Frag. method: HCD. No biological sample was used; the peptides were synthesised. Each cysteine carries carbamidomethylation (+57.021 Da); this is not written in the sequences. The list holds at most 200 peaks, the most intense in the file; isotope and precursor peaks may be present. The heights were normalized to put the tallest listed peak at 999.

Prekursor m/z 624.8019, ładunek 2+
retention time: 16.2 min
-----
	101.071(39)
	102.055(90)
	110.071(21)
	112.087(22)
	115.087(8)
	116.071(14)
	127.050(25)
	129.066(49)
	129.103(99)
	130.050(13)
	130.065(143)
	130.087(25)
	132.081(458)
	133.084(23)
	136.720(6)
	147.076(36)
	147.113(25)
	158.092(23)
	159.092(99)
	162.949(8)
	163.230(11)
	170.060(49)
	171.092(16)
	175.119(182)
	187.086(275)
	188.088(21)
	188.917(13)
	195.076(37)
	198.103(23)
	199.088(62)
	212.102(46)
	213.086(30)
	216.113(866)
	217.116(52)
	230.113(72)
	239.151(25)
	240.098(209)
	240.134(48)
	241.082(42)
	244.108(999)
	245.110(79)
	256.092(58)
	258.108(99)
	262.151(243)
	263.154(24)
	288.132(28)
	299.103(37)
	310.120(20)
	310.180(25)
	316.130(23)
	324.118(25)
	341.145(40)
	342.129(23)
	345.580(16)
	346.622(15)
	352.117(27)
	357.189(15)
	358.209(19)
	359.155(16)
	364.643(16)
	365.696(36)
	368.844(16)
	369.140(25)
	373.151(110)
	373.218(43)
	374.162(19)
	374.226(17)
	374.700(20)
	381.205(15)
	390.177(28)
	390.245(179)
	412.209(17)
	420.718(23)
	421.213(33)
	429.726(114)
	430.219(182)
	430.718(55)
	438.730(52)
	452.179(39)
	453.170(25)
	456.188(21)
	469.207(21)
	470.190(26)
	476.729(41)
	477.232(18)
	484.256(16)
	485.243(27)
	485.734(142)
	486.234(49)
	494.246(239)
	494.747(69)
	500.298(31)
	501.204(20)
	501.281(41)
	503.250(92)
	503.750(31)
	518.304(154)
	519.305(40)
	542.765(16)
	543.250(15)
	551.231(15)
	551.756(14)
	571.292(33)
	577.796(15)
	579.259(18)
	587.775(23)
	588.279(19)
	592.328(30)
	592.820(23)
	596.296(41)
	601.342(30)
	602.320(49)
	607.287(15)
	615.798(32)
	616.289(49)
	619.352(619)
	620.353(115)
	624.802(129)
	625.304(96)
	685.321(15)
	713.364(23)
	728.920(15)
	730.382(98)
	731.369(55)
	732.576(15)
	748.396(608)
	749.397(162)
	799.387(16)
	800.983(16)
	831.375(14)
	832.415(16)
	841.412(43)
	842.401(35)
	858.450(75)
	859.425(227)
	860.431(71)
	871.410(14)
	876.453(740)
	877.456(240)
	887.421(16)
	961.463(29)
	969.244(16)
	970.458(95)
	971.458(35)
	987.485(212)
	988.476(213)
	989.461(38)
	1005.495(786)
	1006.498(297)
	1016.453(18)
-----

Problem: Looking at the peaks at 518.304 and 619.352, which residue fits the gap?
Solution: The spacing comes out at 101.048. That corresponds to threonine (T), residue mass 101.048.

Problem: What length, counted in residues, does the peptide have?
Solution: Its length is 10 residues.

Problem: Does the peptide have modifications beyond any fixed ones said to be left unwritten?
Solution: No, there is none to report.

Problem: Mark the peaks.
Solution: 175.12 = y_1, 262.15 = y_2, 390.25 = y_3, 518.30 = y_4, 619.35 = y_5, 310.18 = y_5^2+, 748.40 = y_6, 374.70 = y_6^2+, 876.45 = y_7, 438.73 = y_7^2+, 1005.50 = y_8, 503.25 = y_8^2+, 596.30 = y_9^2+, 244.11 = b_2, 373.15 = b_3, 501.20 = b_4, 158.09 = y_1-NH3, 373.22 = y_3-NH3, 500.30 = y_4-H2O, 501.28 = y_4-NH3, 601.34 = y_5-H2O, 602.32 = y_5-NH3, 730.38 = y_6-H2O, 731.37 = y_6-NH3, 365.70 = y_6-H2O^2+, 858.45 = y_7-H2O, 859.43 = y_7-NH3, 429.73 = y_7-H2O^2+, 430.22 = y_7-NH3^2+, 987.49 = y_8-H2O, 988.48 = y_8-NH3, 494.25 = y_8-H2O^2+, 587.78 = y_9-NH3^2+, 216.11 = a_2, 615.80 = precursor-H2O^2+, 616.29 = precursor-NH3^2+, 624.80 = precursor^2+, 212.10 = int(TQ-H2O), 230.11 = int(TQ), 240.10 = int(EQ-H2O), 258.11 = int(EQ), 288.13 = int(WE-CO), 316.13 = int(WE), 341.15 = int(QET-H2O), 358.21 = int(TQK), 359.16 = int(QET), 101.07 = imm(Q), 102.06 = imm(E), 112.09 = imm(R-NH3), 159.09 = imm(W), 217.12 = a_2 iso1, 245.11 = b_2 iso1, 263.15 = y_2 iso1, 430.72 = y_7-NH3^2+ iso1, 494.75 = y_8-H2O^2+ iso1, 503.75 = y_8^2+ iso1, 519.31 = y_4 iso1, 588.28 = y_9-NH3^2+ iso1, 620.35 = y_5 iso1, 625.30 = precursor^2+ iso1, 749.40 = y_6 iso1, 860.43 = y_7-NH3 iso1, 877.46 = y_7 iso1, 1006.50 = y_8 iso1

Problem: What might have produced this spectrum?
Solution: GWEQETQKSR (0.99)

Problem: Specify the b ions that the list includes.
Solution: b2, b3 and b4.